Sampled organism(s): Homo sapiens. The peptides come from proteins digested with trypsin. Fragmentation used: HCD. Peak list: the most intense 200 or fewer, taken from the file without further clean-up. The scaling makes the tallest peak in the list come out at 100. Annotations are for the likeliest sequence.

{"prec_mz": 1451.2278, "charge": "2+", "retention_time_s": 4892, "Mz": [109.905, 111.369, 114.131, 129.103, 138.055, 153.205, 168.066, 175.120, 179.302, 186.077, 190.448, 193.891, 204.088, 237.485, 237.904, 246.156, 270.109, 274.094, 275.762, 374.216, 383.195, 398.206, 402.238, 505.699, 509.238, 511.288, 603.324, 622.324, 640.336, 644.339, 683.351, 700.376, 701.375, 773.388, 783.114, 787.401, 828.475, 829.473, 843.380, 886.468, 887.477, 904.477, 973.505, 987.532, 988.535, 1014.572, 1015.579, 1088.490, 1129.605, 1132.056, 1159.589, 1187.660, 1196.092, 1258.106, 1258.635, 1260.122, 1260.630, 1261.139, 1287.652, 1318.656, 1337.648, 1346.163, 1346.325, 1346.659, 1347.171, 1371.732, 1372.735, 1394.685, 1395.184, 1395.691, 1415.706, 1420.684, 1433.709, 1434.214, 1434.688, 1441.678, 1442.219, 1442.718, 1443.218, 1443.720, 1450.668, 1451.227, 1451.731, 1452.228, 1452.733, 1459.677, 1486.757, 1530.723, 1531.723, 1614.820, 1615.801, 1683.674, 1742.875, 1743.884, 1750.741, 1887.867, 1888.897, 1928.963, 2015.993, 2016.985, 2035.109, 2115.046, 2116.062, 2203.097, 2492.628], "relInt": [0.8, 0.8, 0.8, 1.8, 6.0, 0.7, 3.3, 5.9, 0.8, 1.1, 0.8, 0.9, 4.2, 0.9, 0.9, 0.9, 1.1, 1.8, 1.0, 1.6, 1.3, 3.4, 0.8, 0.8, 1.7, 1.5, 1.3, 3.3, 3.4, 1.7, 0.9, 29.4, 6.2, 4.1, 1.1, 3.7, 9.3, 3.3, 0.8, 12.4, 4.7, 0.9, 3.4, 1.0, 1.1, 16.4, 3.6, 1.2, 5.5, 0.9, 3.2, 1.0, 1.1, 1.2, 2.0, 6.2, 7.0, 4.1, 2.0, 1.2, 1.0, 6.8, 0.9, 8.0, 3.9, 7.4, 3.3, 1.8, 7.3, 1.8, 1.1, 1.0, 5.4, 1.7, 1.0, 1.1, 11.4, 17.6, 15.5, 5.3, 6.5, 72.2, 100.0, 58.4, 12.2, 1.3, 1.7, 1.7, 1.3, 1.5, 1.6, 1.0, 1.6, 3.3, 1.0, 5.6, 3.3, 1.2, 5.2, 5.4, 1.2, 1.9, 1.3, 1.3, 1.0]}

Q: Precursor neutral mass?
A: The calculation (m/z − 1.00728) × 2 returns 2900.441 Da.

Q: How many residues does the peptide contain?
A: 25 amino acid residues.

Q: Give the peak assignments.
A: 175.120 -> y1 +R; 246.156 -> y2 +A; 374.216 -> y3 +Q; 603.324 -> y5 +TQ; 700.376 -> y6 +P; 828.475 -> y7 +K; 1014.572 -> y9 +SV; 1129.605 -> y10 +D; 1258.635 -> y11 +E; 1371.732 -> y12 +L; 1486.757 -> y13 +D; 1614.820 -> y14 +Q; 1742.875 -> y15 +Q; 1928.963 -> y16 +W; 2015.993 -> y17 +S; 2115.046 -> y18 +V; 1196.092 -> y20^2+ +EF; 1260.122 -> y21^2+ +K; 1346.163 -> y23^2+ +GD; 1394.685 -> y24^2+ +P; 383.195 -> b4; 511.288 -> b5 +K; 640.336 -> b6 +E; 787.401 -> b7 +F; 886.468 -> b8 +V; 973.505 -> b9 +S; 1159.589 -> b10 +W; 1287.652 -> b11 +Q; 1415.706 -> b12 +Q; 1530.723 -> b13 +D; 1887.867 -> b16 +LED; 683.351 -> y6-NH3; 1337.648 -> y23-NH3^2+; 622.324 -> b6-H2O; 1442.219 -> prec-H2O^2+; 1451.227 -> prec^2+; 270.109 -> int. PGD; 398.206 -> int. PGDK; 701.375 -> y6 iso1; 829.473 -> y7 iso1; 887.477 -> b8 iso1; 1015.579 -> y9 iso1; 1260.630 -> y21^2+ iso1; 1261.139 -> y21^2+ iso2; 1346.659 -> y23^2+ iso1; 1347.171 -> y23^2+ iso2; 1372.735 -> y12 iso1; 1442.718 -> prec-H2O^2+ iso1; 1443.218 -> prec-H2O^2+ iso2; 1443.720 -> prec-H2O^2+ iso3; 1451.731 -> prec^2+ iso1; 1452.228 -> prec^2+ iso2; 1452.733 -> prec^2+ iso3; 1531.723 -> b13 iso1; 2016.985 -> y17 iso1; 2116.062 -> y18 iso1

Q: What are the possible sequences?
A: LPGDKEFVSWQQDLEDSVKPTQQAR
Confidence: near certain, 99%

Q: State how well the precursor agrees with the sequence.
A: Theoretical m/z 1451.2225; mass error +3.7 ppm.

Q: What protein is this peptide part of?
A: 5'-AMP-activated protein kinase subunit beta-2 (PRKAB2, O43741), residues 53 to 77.

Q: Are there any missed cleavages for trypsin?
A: 1, on the C-terminal side of K5.

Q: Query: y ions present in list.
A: y1, y2, y3, y5, y6, y7, y9, y10, y11, y12, y13, y14, y15, y16, y17, y18, y20, y21, y23 and y24.